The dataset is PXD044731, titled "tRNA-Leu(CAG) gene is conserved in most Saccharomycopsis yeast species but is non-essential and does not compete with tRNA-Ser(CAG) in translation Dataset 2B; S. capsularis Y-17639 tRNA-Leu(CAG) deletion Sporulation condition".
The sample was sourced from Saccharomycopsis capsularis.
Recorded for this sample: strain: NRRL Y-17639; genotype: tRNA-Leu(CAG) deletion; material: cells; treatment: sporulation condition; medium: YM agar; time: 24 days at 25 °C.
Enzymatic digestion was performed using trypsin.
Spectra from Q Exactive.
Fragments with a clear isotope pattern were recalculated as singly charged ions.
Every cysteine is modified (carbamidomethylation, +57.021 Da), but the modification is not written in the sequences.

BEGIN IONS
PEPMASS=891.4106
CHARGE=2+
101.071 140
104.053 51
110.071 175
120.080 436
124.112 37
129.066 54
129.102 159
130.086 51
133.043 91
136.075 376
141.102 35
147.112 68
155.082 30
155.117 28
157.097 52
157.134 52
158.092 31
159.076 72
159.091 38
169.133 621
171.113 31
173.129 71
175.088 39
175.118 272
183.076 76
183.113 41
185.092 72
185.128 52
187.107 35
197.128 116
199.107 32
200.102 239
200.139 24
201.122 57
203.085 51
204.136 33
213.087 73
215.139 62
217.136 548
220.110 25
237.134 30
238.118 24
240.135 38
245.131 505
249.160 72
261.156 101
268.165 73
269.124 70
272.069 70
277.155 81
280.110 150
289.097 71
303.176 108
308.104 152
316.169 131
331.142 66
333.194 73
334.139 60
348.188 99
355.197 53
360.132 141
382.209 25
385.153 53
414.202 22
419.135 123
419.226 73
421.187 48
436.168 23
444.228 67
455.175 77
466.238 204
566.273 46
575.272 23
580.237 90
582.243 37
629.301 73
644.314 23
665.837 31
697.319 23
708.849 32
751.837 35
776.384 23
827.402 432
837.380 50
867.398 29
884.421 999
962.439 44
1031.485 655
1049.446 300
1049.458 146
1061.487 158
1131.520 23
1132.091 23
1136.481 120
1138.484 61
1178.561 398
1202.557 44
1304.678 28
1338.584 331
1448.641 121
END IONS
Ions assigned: 101.071 -> Q immonium | 104.053 -> M immonium | 120.080 -> F immonium | 133.043 -> C(cam) immonium | 136.075 -> Y immonium | 155.082 -> int(GP) | 158.092 -> y1-NH3 | 171.113 -> int(PT-CO) | 175.088 -> int(MA-CO) | 175.118 -> y1 | 199.107 -> int(PT) | 200.102 -> int(AQ) | 203.085 -> int(MA) | 217.136 -> a2 | 245.131 -> b2 | 280.110 -> int(CF-CO) | 289.097 -> int(QC) | 303.176 -> y2 | 308.104 -> int(CF) | 316.169 -> b3 | 331.142 -> int(MAQ) | 360.132 -> int(AQC) | 444.228 -> b4 | 455.175 -> int(CFF) | 466.238 -> y3 | 629.301 -> y4 | 827.402 -> y6 | 867.398 -> y7-NH3 | 884.421 -> y7 | 1031.485 -> y8 | 1136.481 -> b10-NH3 | 1178.561 -> y9 | 1338.584 -> y10 | 1448.641 -> y11-H2O
Likeliest peptide: LMAQCFFGPTYYQR (confident, 99%)
Mods: only the fixed ones; Intensity explained: 61%; Cleavages seen: 11 of 13; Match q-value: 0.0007; From protein: DNA-directed RNA polymerase subunit beta (DASC09_021200, A0AAV5QIN3); Position in protein: 1086-1099; Stretches of unproven order: L1-M2, P9-T10